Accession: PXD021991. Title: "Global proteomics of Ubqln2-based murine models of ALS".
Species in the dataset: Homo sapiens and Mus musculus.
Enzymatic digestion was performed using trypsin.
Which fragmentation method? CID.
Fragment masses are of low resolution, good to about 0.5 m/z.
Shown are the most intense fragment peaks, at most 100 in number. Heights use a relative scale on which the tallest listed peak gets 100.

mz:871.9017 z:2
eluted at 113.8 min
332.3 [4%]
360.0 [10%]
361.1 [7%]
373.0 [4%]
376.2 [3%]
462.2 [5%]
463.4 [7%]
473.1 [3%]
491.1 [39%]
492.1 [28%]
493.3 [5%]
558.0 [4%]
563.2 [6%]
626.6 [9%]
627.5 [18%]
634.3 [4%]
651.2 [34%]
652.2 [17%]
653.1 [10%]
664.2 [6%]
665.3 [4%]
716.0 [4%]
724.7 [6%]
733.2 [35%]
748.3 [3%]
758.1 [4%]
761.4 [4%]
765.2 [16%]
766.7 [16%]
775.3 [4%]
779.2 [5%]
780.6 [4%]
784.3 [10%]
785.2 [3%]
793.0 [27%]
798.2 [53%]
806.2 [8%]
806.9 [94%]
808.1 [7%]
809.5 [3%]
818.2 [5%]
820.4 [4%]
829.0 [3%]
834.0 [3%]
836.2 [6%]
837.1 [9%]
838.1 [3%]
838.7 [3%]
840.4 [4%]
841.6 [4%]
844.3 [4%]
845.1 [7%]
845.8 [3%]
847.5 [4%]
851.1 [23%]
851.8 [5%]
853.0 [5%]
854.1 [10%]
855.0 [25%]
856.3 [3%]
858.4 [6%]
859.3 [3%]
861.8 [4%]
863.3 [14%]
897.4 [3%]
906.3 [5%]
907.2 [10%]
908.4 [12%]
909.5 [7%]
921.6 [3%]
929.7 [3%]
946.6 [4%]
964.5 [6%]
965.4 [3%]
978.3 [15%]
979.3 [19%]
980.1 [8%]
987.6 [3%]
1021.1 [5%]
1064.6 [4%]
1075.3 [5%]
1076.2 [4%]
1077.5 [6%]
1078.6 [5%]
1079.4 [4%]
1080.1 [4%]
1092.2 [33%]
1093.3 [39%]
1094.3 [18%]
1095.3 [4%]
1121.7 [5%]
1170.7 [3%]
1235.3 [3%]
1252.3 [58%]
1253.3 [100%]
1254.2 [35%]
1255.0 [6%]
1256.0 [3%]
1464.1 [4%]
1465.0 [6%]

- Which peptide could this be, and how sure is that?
  * [+229.1629]-MTTTDQANC[+57.0215]PDFL, probability 0.99

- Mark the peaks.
  m/z 491.1: y(4)
m/z 651.2: y(5)
m/z 765.2: y(6)
m/z 836.2: y(7)
m/z 462.2: b(2)
m/z 563.2: b(3)
m/z 664.2: b(4)
m/z 779.2: b(5)
m/z 907.2: b(6)
m/z 978.3: b(7)
m/z 1092.2: b(8)
m/z 1252.3: b(9)
m/z 473.1: y(4)-H2O
m/z 818.2: y(7)-H2O
m/z 1075.3: b(8)-NH3
m/z 1235.3: b(9)-NH3
m/z 652.2: y(5) isotope
m/z 1076.2: b(8)-NH3 isotope

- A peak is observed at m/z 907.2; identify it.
  The ion b(6) gives the peak at m/z 907.2; it corresponds to the first 6 residues (MTTTDQ), charge 1+.

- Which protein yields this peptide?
  Apolipoprotein D (Apod, P51910, Mus musculus), residues 177 to 189.

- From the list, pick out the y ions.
  y4, y5, y6 and y7.